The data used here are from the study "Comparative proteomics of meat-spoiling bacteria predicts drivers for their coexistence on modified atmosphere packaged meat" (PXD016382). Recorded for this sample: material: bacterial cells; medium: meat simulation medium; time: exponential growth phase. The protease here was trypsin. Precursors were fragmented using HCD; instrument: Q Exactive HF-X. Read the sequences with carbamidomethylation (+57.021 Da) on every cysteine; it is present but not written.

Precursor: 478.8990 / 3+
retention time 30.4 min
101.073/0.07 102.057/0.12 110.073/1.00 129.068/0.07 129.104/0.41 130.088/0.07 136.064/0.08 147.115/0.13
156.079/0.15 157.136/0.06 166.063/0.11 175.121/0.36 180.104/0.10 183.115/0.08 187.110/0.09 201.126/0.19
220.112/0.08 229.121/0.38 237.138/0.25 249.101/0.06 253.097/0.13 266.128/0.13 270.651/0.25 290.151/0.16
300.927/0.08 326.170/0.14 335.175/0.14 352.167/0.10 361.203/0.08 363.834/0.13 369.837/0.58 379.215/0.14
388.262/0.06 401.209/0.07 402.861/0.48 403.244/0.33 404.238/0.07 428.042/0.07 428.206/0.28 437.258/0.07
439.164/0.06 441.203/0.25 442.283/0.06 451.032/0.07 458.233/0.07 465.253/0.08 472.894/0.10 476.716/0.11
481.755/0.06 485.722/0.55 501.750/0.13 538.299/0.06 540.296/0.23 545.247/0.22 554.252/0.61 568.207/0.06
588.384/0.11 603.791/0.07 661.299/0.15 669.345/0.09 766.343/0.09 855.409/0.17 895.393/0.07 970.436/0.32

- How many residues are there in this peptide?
  12 amino acid residues.

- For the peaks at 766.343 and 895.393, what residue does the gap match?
  The gap is 129.050, which matches glutamate (E), residue mass 129.043.

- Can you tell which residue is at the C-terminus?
  Arginine (R).

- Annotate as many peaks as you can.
  y1 +R 175.121, y2 +D 290.151, y4 +HL 540.296, y4²⁺ 270.651, y5 +E 669.345, y5²⁺ 335.175, y7 +GE 855.409, y7²⁺ 428.206, y8 +N[Deamidated] 970.436, y8²⁺ 485.722, y9²⁺ +H 554.252, y9³⁺ 369.837, y10²⁺ +V 603.791, y10³⁺ 402.861, y11²⁺ +D 661.299, y11³⁺ 441.203, b2 +LD 229.121, b4 +VH 465.253, b7 +N[Deamidated]GE 766.343, b8 +E 895.393, y5-H2O²⁺ 326.170, y8-H2O²⁺ 476.716, y9-H2O²⁺ 545.247, a2 201.126, a4 437.258, prec-H2O³⁺ 472.894, internal VH 237.138, internal HN[Deamidated] 253.097, internal DVH 352.167, internal HN[Deamidated]GE 439.164, immonium E 102.057, immonium H 110.073

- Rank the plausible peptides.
  LDVHN[Deamidated]GEEHLDR
Posterior probability: 0.99